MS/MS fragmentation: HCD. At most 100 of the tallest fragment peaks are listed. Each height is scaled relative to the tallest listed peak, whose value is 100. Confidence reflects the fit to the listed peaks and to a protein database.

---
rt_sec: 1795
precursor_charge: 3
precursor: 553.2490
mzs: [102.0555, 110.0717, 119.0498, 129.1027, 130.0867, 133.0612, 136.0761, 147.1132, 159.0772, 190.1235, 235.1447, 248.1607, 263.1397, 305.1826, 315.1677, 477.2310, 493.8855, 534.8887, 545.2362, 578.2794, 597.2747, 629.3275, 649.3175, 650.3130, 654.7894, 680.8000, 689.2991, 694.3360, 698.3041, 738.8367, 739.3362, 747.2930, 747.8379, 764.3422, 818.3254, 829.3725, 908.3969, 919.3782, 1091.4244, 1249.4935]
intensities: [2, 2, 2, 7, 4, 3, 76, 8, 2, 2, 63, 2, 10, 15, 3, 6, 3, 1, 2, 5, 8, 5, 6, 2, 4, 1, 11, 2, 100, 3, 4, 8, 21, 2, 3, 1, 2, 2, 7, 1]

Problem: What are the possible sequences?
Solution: YVSDREGSDATGDGTK
Estimated confidence: 0.99

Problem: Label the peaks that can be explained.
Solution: 147.1132 y1, 248.1607 y2, 305.1826 y3, 477.2310 y5, 578.2794 y6, 649.3175 y7, 764.3422 y8, 908.3969 y10, 597.2747 y12^2+, 654.7894 y13^2+, 698.3041 y14^2+, 747.8379 y15^2+, 263.1397 b2, 129.1027 y1-H2O, 130.0867 y1-NH3, 689.2991 y14-H2O^2+, 738.8367 y15-H2O^2+, 235.1447 a2, 829.3725 precursor^2+, 159.0772 TG internal, 102.0555 imm E, 136.0761 imm Y, 739.3362 y15-H2O^2+ 13C

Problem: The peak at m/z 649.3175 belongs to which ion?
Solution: m/z 649.3175 represents y7, namely the last 7 residues (ATGDGTK), charge 1+.

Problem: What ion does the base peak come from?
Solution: You are looking at y14^2+ at m/z 698.3041, which corresponds to the last 14 residues (SDREGSDATGDGTK), charge 2+.

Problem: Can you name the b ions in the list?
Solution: b2.

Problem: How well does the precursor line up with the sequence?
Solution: Compared with the calculated m/z (553.2482), the error amounts to +1.5 ppm.